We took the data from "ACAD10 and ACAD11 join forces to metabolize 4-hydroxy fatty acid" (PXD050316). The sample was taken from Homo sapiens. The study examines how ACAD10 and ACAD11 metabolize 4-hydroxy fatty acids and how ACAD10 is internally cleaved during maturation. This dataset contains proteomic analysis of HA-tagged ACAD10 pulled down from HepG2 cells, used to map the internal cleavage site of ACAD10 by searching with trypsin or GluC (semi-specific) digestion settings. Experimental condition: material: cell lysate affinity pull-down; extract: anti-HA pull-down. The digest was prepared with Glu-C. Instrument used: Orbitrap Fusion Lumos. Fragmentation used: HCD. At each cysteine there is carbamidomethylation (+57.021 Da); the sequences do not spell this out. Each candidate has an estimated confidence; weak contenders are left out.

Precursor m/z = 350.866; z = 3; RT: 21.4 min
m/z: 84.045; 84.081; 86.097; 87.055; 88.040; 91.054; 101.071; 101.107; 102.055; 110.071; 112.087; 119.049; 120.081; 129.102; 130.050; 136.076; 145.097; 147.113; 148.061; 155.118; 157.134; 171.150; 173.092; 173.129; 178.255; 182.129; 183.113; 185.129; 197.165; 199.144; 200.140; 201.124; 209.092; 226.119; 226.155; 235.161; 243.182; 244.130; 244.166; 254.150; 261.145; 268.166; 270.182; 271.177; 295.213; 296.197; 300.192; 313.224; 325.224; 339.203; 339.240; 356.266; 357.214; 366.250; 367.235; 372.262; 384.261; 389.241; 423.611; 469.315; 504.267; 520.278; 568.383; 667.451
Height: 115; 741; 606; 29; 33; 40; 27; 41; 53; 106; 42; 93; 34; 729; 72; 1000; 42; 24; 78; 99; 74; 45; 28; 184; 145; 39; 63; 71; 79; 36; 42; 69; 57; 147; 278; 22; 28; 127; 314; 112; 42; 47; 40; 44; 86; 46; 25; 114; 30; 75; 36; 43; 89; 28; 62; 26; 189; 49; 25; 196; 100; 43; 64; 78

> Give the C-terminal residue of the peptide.
E, that is, glutamate.

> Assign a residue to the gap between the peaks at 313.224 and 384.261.
The gap equals 71.037 and corresponds to alanine (A), which has a residue mass of 71.037.

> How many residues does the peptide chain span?
It has 9 residues.

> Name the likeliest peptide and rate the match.
KALAYDKLE - 99%

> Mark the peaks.
84.045 is immonium E-18, 84.081 is immonium K-17, 86.097 is immonium L/I, 88.040 is immonium D, 101.107 is a1, 102.055 is immonium E, 130.050 is y1-18, 136.076 is immonium Y, 148.061 is y1, 182.129 is b2-18, 183.113 is b2-17, 200.140 is b2, 261.145 is y2, 295.213 is b3-18, 296.197 is b3-17, 313.224 is b3, 356.266 is a4, 357.214 is int DKL, 366.250 is b4-18, 367.235 is b4-17, 384.261 is b4, 389.241 is y3, 504.267 is y4, 520.278 is int YDKL

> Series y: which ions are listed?
y1, y2, y3 and y4.

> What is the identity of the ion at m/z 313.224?
The peak at m/z 313.224 is b3: the first 3 residues (KAL), charge 1+.